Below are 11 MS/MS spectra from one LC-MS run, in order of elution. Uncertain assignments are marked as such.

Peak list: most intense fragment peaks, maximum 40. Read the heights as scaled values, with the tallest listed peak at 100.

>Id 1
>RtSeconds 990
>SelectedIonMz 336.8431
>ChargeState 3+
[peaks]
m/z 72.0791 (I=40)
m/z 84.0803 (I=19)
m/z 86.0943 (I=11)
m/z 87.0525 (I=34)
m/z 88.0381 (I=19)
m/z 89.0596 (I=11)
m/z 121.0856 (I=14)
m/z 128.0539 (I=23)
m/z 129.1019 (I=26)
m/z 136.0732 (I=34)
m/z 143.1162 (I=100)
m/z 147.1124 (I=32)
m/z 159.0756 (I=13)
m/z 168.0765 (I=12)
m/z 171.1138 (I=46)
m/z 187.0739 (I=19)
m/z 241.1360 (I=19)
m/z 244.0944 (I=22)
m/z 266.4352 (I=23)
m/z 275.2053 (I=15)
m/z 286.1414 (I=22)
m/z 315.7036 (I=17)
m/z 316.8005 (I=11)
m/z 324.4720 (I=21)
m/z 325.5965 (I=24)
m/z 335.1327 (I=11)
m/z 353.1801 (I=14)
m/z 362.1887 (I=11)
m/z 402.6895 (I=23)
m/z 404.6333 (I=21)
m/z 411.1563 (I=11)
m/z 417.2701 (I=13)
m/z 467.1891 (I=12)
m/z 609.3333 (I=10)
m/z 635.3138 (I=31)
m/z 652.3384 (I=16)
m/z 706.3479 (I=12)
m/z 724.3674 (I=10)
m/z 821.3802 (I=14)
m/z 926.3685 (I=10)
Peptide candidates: {"AVDAGNYK[Carbamyl]K": "leaning"}
Ions assigned:
72.0791	imm V
84.0803	imm K-NH3
88.0381	imm D
129.1019	y1-H2O
136.0732	imm Y
143.1162	a2
147.1124	y1
171.1138	b2
244.0944	internal-DAG
286.1414	b3
335.1327	internal-GNY
362.1887	y6²⁺
635.3138	y5-NH3
652.3384	y5
706.3479	y6-NH3
821.3802	y7-NH3

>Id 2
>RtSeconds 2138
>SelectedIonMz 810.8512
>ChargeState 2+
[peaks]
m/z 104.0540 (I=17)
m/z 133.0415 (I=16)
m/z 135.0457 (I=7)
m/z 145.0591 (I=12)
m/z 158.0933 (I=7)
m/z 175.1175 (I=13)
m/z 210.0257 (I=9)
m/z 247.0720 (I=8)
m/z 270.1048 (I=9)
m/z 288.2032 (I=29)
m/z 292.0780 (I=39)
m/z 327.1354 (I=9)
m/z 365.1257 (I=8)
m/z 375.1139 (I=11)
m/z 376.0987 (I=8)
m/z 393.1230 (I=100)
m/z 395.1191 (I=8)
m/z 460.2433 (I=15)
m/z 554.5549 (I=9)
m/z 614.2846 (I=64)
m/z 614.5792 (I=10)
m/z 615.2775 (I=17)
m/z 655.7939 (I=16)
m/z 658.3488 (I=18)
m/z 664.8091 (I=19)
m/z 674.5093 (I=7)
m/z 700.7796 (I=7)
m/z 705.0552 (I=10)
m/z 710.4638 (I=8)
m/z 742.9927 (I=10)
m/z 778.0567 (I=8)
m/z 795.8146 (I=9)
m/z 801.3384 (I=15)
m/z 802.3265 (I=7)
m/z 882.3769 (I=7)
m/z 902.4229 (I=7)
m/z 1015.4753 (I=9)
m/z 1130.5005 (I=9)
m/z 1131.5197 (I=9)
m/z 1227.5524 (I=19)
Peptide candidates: {"C[Carbamidomethyl]MTPN[Deamidated]GGGGEPTGDLR via the M+1 peak": "fairly confident"}
Molecular formula: C63H102N20O26S2; Theoretical neutral mass: 1618.6716 Da; Source protein: Superoxide dismutase (sodA, I3RA82)
Ions assigned:
104.0540	imm M
133.0415	a1
158.0933	y1-NH3
175.1175	y1
270.1048	internal-PN[Deamidated]G
288.2032	y2
292.0780	b2
365.1257	a3
375.1139	b3-H2O
393.1230	b3
460.2433	y4
614.2846	y13²⁺
655.7939	y14-H2O²⁺
658.3488	y6
664.8091	y14²⁺
801.3384	precursor-H2O²⁺
1015.4753	y11
1130.5005	y12
1227.5524	y13

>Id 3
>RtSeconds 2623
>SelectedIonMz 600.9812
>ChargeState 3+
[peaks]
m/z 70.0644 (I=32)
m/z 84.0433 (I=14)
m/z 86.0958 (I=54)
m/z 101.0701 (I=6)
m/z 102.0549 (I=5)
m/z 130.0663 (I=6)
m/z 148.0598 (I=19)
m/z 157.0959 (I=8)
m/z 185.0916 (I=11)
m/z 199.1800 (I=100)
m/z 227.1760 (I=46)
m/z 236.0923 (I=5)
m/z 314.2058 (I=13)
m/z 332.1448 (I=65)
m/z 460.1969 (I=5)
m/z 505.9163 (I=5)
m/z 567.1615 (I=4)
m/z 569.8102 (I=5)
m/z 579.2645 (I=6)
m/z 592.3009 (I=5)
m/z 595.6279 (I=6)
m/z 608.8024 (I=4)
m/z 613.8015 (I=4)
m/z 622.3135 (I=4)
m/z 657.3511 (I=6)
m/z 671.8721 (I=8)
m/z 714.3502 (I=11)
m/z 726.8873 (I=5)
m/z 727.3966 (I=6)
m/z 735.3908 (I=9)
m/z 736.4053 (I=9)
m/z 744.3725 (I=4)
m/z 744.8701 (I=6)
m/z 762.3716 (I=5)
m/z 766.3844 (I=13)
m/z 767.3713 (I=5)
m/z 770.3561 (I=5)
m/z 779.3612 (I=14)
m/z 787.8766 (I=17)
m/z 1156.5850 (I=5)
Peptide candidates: {"LISPSAVHHIDK[Carbamyl]QPSE": "doubtful"}
Ions assigned:
70.0644	imm P
84.0433	imm E-H2O
86.0958	imm L/I
101.0701	imm Q
102.0549	imm E
148.0598	y1
157.0959	internal-SP-CO
185.0916	internal-SP
199.1800	a2
227.1760	b2
314.2058	b3
332.1448	y3
460.1969	y4
726.8873	b13-NH3²⁺
735.3908	b13²⁺
744.3725	y13²⁺
744.8701	y13²⁺ 13C
779.3612	y14-NH3²⁺
787.8766	y14²⁺

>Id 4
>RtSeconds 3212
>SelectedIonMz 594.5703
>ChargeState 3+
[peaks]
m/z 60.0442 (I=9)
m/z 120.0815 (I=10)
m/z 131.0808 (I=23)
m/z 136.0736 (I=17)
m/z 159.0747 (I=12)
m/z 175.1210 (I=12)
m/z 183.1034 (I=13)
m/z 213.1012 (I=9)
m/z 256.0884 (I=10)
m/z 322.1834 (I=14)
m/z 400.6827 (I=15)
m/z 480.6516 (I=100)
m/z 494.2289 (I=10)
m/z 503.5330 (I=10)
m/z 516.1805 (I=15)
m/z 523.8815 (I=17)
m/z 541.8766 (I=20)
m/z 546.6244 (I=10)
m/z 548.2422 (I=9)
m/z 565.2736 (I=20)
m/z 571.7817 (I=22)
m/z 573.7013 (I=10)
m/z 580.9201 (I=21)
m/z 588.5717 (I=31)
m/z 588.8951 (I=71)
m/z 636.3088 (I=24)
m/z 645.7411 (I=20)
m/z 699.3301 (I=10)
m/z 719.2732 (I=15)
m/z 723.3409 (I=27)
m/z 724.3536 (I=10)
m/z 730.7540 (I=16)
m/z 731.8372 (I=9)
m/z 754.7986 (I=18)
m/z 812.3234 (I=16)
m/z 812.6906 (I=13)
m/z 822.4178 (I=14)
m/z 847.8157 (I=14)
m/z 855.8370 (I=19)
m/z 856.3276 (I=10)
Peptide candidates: {"ASDAFEGEDVSANEFR with a calcium ion in place of two protons (+37.947 Da); the site is not settled": "fairly confident"}
Source protein: Poly(3-hydroxyalkanoate) polymerase subunit PhaE (phaE, I3R9Z3)
Ions assigned:
60.0442	imm S
120.0815	imm F
131.0808	a2
159.0747	b2
175.1210	y1
256.0884	b3-H2O
322.1834	y2
503.5330	y13³⁺
541.8766	y14³⁺
548.2422	y4-NH3
565.2736	y4
588.5717	precursor-H2O³⁺
588.8951	precursor-NH3³⁺
636.3088	y5
645.7411	y11²⁺
719.2732	y12²⁺
723.3409	y6
754.7986	y13²⁺
812.3234	y14²⁺
822.4178	y7
855.8370	y15²⁺

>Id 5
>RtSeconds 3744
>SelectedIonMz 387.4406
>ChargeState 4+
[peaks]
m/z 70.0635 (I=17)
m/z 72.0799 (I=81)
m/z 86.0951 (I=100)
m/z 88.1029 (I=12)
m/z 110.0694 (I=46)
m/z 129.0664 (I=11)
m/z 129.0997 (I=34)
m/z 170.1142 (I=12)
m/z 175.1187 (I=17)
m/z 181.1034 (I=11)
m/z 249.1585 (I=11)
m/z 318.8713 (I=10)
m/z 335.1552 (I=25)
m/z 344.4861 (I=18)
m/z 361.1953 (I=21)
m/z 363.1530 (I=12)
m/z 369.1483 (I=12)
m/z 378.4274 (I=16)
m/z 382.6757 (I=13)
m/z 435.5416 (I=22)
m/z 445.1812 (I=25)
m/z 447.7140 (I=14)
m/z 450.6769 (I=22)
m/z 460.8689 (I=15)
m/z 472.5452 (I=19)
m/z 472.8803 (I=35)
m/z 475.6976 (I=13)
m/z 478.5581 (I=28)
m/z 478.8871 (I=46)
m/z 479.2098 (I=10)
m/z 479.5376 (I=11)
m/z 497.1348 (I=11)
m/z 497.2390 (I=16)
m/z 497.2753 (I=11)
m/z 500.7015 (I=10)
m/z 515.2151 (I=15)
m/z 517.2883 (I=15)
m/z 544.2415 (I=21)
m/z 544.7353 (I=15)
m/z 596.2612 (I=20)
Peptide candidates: {"LEILEQEHGVWR and a calcium ion in place of two protons (+37.947 Da), position not fixed by the fragments": "fairly confident"}
Source protein: Succinate dehydrogenase (sdhB, I3R8D6)
Ions assigned:
72.0799	imm V
86.0951	imm L/I
110.0694	imm H
175.1187	y1
181.1034	y2²⁺
361.1953	y2
435.5416	y10³⁺
447.7140	y7-NH3²⁺
478.5581	y11³⁺
517.2883	y4
544.2415	b9²⁺
596.2612	y9²⁺

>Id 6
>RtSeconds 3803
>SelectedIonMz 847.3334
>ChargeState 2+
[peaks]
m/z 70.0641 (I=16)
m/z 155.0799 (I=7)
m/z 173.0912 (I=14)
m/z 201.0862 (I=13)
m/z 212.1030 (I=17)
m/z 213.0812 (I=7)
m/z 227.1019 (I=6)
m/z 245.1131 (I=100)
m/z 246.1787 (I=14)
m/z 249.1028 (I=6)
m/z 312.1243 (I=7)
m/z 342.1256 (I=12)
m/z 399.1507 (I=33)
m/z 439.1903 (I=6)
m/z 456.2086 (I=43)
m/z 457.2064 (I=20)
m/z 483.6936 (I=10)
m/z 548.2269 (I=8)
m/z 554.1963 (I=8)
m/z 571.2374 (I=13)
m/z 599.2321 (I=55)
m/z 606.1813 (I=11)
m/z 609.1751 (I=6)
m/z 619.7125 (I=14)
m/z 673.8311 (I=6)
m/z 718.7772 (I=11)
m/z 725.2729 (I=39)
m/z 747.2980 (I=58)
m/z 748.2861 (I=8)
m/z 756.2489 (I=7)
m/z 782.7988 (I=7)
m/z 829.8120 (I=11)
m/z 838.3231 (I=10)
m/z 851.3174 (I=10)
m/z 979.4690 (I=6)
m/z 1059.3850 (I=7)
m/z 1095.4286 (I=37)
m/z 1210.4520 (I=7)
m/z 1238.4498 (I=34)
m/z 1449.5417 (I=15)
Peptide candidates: {"AEGPEDPEIFDPNPE + a calcium ion in place of two protons (+37.947 Da) (site open)": "fairly confident"}
Source protein: Copper-containing nitrite reductase (aniA, I3R6L2)
Ions assigned:
70.0641	imm P
155.0799	internal-GP
173.0912	a2
201.0862	b2
212.1030	internal-PN
227.1019	y2-H2O
245.1131	y2
342.1256	y3-NH3
399.1507	internal-GPED
456.2086	y4
571.2374	a6
599.2321	b6
609.1751	y5
756.2489	y6
838.3231	precursor-H2O²⁺
851.3174	y7-H2O
1095.4286	y9
1210.4520	y10
1238.4498	b11
1449.5417	b13

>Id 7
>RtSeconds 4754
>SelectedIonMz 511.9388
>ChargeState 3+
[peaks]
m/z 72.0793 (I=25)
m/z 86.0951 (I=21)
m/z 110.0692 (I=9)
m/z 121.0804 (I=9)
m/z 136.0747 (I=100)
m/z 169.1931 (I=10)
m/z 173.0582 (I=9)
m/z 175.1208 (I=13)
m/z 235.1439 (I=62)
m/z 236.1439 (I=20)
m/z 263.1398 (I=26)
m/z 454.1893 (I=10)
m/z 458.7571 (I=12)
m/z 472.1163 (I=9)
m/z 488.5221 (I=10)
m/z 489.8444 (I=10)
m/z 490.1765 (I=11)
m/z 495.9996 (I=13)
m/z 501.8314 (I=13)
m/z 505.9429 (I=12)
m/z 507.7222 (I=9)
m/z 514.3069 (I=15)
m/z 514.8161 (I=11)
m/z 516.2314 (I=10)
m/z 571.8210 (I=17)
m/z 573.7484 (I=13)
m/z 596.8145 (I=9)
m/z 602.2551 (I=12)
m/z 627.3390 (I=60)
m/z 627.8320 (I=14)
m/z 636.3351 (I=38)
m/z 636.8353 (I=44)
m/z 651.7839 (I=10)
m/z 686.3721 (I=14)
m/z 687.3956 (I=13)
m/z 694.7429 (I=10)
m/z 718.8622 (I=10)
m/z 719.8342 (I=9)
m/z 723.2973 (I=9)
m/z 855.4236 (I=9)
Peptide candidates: {"YVEN[Deamidated]GGILHYVLR": "leaning"}
Ions assigned:
72.0793	imm V
86.0951	imm L/I
136.0747	imm Y
173.0582	internal-N[Deamidated]G
175.1208	y1
235.1439	a2
263.1398	b2
505.9429	precursor-H2O³⁺
514.3069	y9²⁺
571.8210	y10²⁺
627.3390	y11-H2O²⁺
627.8320	y11-NH3²⁺
687.3956	y5

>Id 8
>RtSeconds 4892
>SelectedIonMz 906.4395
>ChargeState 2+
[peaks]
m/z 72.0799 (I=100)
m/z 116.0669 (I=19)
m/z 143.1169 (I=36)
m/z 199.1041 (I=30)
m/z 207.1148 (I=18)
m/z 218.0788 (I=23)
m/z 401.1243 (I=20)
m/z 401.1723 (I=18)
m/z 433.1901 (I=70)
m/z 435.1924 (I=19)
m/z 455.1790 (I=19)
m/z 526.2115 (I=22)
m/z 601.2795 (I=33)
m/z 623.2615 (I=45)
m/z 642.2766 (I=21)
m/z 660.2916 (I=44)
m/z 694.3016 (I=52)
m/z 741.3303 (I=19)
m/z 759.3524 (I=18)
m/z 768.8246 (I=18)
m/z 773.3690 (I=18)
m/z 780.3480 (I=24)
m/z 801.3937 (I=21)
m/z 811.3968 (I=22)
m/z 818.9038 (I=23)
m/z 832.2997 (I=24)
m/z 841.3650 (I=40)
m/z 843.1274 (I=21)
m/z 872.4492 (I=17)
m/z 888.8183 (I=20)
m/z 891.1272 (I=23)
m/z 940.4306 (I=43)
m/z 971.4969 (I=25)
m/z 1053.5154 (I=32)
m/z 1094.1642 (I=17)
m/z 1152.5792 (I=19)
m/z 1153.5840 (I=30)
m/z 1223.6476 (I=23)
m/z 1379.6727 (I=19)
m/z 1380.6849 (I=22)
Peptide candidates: {"AVDDSTAVLVFAPAPTSE + a sodium ion in place of a proton (+21.982 Da) (site open)": "fairly confident"}
Source protein: Cupin (HFX_2181, I3R6L0)
Ions assigned:
72.0799	imm V
143.1169	a2
401.1723	b4
455.1790	y4
526.2115	y5
623.2615	y6
642.2766	b7-H2O
660.2916	b7
694.3016	y7
741.3303	b8-H2O
759.3524	b8
841.3650	y8
872.4492	b9
940.4306	y9
971.4969	b10
1053.5154	y10
1152.5792	y11
1223.6476	y12

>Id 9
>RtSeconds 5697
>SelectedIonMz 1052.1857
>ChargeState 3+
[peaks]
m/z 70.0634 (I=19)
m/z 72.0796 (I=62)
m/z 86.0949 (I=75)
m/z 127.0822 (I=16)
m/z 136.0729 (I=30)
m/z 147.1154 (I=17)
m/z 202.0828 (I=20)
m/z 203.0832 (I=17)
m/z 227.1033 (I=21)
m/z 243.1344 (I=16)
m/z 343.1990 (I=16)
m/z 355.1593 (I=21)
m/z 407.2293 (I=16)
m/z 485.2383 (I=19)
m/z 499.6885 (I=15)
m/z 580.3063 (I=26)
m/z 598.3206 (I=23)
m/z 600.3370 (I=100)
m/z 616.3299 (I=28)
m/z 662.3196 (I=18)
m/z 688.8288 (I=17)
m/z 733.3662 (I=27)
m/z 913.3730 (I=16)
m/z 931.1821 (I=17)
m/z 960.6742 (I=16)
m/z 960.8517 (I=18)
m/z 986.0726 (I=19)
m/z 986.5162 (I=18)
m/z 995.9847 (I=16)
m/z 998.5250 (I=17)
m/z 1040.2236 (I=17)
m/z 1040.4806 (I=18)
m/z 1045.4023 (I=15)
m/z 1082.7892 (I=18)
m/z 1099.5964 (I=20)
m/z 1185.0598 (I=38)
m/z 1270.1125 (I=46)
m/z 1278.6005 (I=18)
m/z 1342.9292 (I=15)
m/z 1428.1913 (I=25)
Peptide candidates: {"GGSVTTLGLEEDGIAAVYGNELGSEIPQEVK with a sodium ion in place of a proton (+21.982 Da); the site is not settled": "tentative"}
Ions assigned:
70.0634	imm P
72.0796	imm V
86.0949	imm L/I
147.1154	y1
202.0828	b3
243.1344	internal-LE
355.1593	internal-PQE
485.2383	b6-H2O
598.3206	b7-H2O
600.3370	y5
616.3299	b7
986.5162	y9
1099.5964	y10
1185.0598	y22²⁺
1270.1125	y24²⁺

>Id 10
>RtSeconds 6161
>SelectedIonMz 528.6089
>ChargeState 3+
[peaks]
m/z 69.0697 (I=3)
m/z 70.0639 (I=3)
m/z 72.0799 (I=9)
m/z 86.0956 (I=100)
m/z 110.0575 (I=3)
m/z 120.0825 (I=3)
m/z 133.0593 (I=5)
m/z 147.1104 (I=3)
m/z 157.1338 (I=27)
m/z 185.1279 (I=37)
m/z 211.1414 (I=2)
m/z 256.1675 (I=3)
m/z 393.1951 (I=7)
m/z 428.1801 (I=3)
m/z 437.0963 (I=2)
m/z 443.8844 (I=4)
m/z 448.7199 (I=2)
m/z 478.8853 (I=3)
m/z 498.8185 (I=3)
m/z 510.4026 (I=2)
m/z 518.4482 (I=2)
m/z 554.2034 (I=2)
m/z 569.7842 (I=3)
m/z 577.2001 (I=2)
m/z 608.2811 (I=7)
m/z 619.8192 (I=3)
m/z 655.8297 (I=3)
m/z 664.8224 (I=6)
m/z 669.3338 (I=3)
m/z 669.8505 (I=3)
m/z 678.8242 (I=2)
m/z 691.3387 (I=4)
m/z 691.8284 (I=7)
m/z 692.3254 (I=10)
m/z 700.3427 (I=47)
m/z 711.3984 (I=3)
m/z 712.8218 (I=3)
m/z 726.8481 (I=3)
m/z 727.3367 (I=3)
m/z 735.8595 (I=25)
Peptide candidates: {"LAAIDDPEERK[Carbamyl]QR": "doubtful"}
Ions assigned:
70.0639	imm P
86.0956	imm L/I
157.1338	a2
185.1279	b2
256.1675	b3
608.2811	y9²⁺
664.8224	y10²⁺
691.3387	y11-H2O²⁺
691.8284	y11-NH3²⁺
692.3254	y11-NH3²⁺ 13C
700.3427	y11²⁺
726.8481	y12-H2O²⁺
727.3367	y12-NH3²⁺
735.8595	y12²⁺

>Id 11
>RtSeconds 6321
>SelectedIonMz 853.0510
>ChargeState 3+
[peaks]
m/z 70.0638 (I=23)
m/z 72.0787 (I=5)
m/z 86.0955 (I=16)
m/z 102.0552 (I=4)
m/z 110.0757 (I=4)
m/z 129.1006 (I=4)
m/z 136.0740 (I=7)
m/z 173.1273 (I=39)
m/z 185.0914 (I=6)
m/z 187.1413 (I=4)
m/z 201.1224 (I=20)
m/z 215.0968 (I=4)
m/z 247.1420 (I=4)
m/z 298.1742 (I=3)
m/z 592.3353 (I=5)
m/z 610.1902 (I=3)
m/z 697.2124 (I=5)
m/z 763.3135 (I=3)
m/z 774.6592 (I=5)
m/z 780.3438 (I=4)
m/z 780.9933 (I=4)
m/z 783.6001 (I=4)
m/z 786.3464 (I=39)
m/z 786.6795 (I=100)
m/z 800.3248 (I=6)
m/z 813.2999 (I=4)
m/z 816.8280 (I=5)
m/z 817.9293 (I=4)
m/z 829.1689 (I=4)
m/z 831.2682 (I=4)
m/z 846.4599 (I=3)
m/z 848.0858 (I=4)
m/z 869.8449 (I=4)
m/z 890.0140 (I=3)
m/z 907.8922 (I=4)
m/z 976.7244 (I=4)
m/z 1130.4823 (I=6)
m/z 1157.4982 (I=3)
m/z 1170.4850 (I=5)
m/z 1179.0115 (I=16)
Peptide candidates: no reliable match

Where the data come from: This one is from Haloferax mediterranei ATCC 33500. The sample: strain: R-4 (ATCC 33500); material: membrane fraction (detergent micelles); genotype: wild type; treatment: anaerobic with 50 mM nitrate (denitrifying); time: 6 days anaerobic incubation; medium: 20% salt water with 0.5% yeast extract; extract: Triton X-100 solubilised membrane proteins; method: reversed-phase peptide LC, positive ESI QTOF, Auto MS/MS. Proteolysis: trypsin. Precursors were fragmented using CID.